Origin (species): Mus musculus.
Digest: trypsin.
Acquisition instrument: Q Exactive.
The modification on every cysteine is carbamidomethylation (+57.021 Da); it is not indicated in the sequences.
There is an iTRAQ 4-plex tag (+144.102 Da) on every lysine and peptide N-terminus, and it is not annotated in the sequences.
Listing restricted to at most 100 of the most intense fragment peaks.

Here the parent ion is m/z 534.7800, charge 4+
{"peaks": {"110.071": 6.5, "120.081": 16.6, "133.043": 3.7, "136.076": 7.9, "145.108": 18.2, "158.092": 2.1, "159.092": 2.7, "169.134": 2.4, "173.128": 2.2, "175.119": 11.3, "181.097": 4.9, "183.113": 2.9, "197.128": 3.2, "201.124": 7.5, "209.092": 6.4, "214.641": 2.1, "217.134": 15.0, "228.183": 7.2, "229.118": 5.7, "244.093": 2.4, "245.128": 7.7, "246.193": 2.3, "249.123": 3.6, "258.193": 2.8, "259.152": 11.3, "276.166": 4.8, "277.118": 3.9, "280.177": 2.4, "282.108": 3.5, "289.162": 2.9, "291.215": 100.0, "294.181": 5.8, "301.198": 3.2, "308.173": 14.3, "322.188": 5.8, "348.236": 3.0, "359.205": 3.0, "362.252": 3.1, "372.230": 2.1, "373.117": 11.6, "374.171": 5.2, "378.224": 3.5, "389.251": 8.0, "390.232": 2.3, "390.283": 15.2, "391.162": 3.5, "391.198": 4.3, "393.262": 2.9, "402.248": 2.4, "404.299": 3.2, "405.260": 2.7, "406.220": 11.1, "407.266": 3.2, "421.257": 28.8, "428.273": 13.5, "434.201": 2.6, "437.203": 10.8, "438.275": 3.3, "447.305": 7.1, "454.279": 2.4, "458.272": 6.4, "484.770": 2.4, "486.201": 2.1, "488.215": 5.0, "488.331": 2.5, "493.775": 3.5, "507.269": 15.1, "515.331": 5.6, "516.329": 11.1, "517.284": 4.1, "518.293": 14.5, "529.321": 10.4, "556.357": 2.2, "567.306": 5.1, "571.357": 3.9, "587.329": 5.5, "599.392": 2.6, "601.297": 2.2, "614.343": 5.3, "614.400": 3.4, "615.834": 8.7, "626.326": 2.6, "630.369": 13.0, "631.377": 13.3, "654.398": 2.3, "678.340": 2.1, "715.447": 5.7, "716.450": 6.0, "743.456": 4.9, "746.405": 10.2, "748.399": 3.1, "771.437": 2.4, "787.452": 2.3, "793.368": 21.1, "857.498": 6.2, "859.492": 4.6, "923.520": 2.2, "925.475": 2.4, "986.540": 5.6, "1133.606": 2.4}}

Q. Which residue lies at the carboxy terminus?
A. Residue: lysine (K).

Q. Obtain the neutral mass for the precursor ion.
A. Neutral mass = 4 × (m/z − 1.00728) = 2135.091 Da.

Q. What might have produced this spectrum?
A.
  YIPCDIPFENLTTHK | 0.99

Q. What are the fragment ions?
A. 291.215 is y1, 428.273 is y2, 214.641 is y2^2, 529.321 is y3, 630.369 is y4, 743.456 is y5, 372.230 is y5^2, 857.498 is y6, 986.540 is y7, 493.775 is y7^2, 1133.606 is y8, 567.306 is y8^2, 615.834 is y9^2, 308.173 is b1, 421.257 is b2, 678.340 is b4, 793.368 is b5, 484.770 is y7-18^2, 280.177 is a1, 393.262 is a2, 201.124 is internal DI-28, 217.134 is internal PF-28, 229.118 is internal DI, 244.093 is internal EN, 245.128 is internal PF, 249.123 is internal FE-28, 277.118 is internal FE, 373.117 is internal PCD, 374.171 is internal PFE, 391.162 is internal FEN, 486.201 is internal IPCD, 488.215 is internal PFEN, 601.297 is internal PFENL, 110.071 is Imm-H, 120.081 is Imm-F, 133.043 is Imm-C(cam), 136.076 is Imm-Y, 145.108 is intact tag

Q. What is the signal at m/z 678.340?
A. The peak at m/z 678.340 belongs to b4, i.e. the first 4 residues (YIPC), charge 1+.

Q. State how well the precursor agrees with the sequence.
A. Referenced to the computed m/z of 534.7814, the error is -2.6 ppm.